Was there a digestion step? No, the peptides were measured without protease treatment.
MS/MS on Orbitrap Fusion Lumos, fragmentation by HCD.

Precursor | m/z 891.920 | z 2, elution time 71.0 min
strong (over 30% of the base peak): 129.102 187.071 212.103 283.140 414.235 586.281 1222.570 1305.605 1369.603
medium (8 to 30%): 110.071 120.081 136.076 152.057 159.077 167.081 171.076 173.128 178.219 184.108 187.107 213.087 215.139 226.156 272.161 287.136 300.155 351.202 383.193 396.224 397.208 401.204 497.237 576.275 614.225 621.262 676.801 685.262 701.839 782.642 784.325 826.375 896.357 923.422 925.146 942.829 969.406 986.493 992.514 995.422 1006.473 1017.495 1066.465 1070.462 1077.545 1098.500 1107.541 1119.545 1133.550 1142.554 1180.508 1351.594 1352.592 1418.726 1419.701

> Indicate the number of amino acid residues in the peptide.
It contains 17 residues.

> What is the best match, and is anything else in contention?
DALTNAVAHVDDM(+15.99)PNAL, probability 0.99

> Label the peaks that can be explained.
414.235 is y4, 187.071 is b2, 300.155 is b3, 401.204 is b4, 586.281 is b6, 992.514 is b10, 1107.541 is b11, 1222.570 is b12, 1369.603 is b13, 826.375 is b16++, 396.224 is y4-H2O, 397.208 is y4-NH3, 383.193 is b4-H2O, 497.237 is b5-H2O, 1305.605 is b13-CH4SO, 1351.594 is b13-H2O, 159.077 is a2, 272.161 is a3, 184.108 is internal-PN-CO, 212.103 is internal-PN, 215.139 is internal-LT, 283.140 is internal-PNA, 287.136 is internal-TNA, 110.071 is immonium H